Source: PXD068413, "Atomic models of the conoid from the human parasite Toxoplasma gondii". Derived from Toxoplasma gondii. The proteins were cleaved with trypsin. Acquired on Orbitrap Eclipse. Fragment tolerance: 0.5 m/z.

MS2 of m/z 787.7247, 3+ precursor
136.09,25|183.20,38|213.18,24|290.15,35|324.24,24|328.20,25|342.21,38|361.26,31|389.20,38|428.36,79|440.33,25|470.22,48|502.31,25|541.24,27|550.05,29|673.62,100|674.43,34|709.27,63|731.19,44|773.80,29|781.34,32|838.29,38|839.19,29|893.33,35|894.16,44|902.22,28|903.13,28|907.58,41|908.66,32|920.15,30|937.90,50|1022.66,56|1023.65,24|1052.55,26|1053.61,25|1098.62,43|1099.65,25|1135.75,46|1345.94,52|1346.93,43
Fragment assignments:
y8: 907.58
y9: 1022.66
y10: 1135.75
y12: 1345.94
y12 2+: 673.62
y13 2+: 709.27
y14 2+: 773.80
y15 2+: 838.29
y16 2+: 902.22
y17 2+: 937.90
b2-H2O: 213.18
b3-H2O: 342.21
b4-H2O: 470.22
b5-H2O: 541.24
y9 iso1: 1023.65
y12 iso1: 1346.93
Peptide candidates:
1) ETEQAQEEAPIIDGTGELFKR (90%)
Precursor mass error: +1.1 ppm
Matched intensity: 47%
Bonds covered: 9 of 20
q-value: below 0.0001
Source protein: Eukaryotic initiation factor-2 beta, putative (TGME49_235540, A0A125YH36)
Residues: 49-69
Residues whose order the peaks leave open: E1-Q4, P10-I11, G14-R21